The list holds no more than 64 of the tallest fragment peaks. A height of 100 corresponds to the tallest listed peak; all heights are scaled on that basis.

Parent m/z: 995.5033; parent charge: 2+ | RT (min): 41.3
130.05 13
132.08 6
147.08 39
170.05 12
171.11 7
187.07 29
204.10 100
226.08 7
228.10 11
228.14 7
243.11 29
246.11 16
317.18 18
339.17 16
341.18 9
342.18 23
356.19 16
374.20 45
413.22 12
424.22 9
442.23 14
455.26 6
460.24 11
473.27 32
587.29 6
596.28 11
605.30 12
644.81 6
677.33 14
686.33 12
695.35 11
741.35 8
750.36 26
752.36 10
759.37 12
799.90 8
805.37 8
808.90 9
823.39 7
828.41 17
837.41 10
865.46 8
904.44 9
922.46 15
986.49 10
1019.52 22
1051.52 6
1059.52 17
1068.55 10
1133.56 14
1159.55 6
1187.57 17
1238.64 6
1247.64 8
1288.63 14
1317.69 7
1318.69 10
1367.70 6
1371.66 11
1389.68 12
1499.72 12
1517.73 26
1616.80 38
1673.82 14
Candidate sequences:
1. SGTLTYEAVHQTTQVGLGQ: 0.99
Elemental formula: C85H136N24O31; Precursor error: +5.9 ppm; Explained intensity: 75%; Backbone bonds with an ion: 15 of 18; From protein: Succinate--CoA ligase [ADP/GDP-forming] subunit alpha, mitochondrial (SUCLG1, P53597); Residues: 202-220; Taxon: Homo sapiens
Peak annotations: 130.05 [y1-NH3], 147.08 [y1], 171.11 [internal AV], 187.07 [y2-NH3], 204.10 [y2], 228.10 [b3-H2O], 228.14 [internal QV], 246.11 [b3], 317.18 [y3], 341.18 [b4-H2O], 356.19 [y4-H2O], 374.20 [y4], 442.23 [b5-H2O], 460.24 [b5], 473.27 [y5], 605.30 [b6-H2O], 644.81 [b12^2+], 686.33 [b13-H2O^2+], 695.35 [b13^2+], 750.36 [b14-H2O^2+], 759.37 [b14^2+], 799.90 [b15-H2O^2+], 805.37 [b8-H2O], 808.90 [b15^2+], 823.39 [b8], 828.41 [b16-H2O^2+], 837.41 [b16^2+], 904.44 [b9-H2O], 922.46 [b9], 986.49 [parent-H2O^2+], 1051.52 [y10-NH3], 1059.52 [b10], 1068.55 [y10], 1187.57 [b11], 1238.64 [y12], 1288.63 [b12], 1367.70 [y13], 1371.66 [b13-H2O], 1389.68 [b13], 1499.72 [b14-H2O], 1517.73 [b14], 1616.80 [b15], 1673.82 [b16]

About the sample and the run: The sample comes from Homo sapiens. Fragmentation method: HCD.